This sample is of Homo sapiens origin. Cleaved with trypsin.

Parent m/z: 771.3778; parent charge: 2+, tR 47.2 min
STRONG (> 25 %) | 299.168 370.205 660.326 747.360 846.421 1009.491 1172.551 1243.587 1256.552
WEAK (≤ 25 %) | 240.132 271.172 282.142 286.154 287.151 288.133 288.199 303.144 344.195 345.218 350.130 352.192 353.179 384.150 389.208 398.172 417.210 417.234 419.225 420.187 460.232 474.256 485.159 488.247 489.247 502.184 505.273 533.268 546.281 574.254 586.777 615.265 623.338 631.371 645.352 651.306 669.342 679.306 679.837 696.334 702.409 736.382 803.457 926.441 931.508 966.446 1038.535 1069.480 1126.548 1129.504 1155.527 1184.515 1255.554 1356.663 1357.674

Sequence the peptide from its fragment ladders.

Taking the precursor at m/z 771.3778 with its charge of 2+, we get a neutral mass of 1540.741 Da.

The y-ion series, read from the C-terminus, with a start of 19.018 (water plus a proton):
y2 288.199: +269.181 = a gap consistent with L/I + R
y3 417.234: +129.035 = E
y4 546.281: +129.047 = E
y5 660.326: +114.045 = N
y6 747.360: +87.034 = S
y7 846.421: +99.061 = V
y8 1009.491: +163.070 = Y
y9 1172.551: +163.060 = Y
y10 1243.587: +71.036 = A
y11 1356.663: +113.076 = L/I
Going from the last y ion to the whole peptide (MH+): 185.09 = a gap consistent with A + N, or G + Q

b ions: N-terminus first, starting mass one proton (1.007):
b 299.168: +298.161 = a gap of unknown composition
b 370.205: +71.037 = A
b 533.268: +163.063 = Y
b 696.334: +163.066 = Y

What the steps support is [185.09]LAYYVSNEE[269.181]; they leave the rest open. L stands for leucine or isoleucine, which have the same mass.

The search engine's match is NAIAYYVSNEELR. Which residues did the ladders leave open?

The gap of 185.09 is NA, calculated 185.080.
The gap of 269.181 is LR, calculated 269.185.
Calculated mass 1540.752 Da; observed 1540.741 Da.

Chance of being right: 99%
Peak identities:
mz,ion
271.17,a3
282.14,b3-NH3
288.20,y2
299.17,b3
352.19,b4-H2O
353.18,b4-NH3
370.21,b4
417.23,y3
419.23,internal-AIAY
505.27,a5
533.27,b5
546.28,y4
586.78,y9(2+)
660.33,y5
679.31,b6-NH3
696.33,b6
747.36,y6
846.42,y7
1009.49,y8
1155.53,y9-NH3
1172.55,y9
1243.59,y10
1356.66,y11
1357.67,y11 isotope